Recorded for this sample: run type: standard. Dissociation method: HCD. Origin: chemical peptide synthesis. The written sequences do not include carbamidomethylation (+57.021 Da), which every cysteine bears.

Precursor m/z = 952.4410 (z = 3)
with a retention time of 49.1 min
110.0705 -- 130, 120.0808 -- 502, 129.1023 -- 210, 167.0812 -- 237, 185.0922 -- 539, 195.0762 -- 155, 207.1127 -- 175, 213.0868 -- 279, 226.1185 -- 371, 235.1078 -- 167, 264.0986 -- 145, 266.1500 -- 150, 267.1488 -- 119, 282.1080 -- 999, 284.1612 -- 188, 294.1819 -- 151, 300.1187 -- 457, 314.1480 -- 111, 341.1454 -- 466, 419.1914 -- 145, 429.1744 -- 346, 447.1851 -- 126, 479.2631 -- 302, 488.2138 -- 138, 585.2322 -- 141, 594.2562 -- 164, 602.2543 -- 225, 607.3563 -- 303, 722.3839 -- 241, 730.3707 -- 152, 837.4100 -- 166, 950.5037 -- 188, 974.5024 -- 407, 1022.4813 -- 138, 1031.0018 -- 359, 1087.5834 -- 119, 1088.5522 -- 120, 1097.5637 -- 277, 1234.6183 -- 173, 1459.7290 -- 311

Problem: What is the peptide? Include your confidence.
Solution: DPSFFSNPQDFNPQHFLDDKGQFK (confident, 99%)

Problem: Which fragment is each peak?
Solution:
ion	m/z
immonium H	110.0705
immonium F	120.0808
y1-H2O	129.1023
a2	185.0922
b2-H2O	195.0762
int(SF-CO)	207.1127
b2	213.0868
int(PQ)	226.1185
int(SF)	235.1078
b3-H2O	282.1080
y2	294.1819
b3	300.1187
int(PQD)	341.1454
a4	419.1914
b4-H2O	429.1744
b4	447.1851
y4	479.2631
int(PQDF)	488.2138
b5	594.2562
int(PQDFN)	602.2543
y5	607.3563
y6	722.3839
y12++	730.3707
y7	837.4100
y8	950.5037
y17-NH3++	1022.4813
y17++	1031.0018
y9	1097.5637
y10	1234.6183
y12	1459.7290

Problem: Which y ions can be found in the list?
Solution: y2, y4, y5, y6, y7, y8, y9, y10, y12 and y17.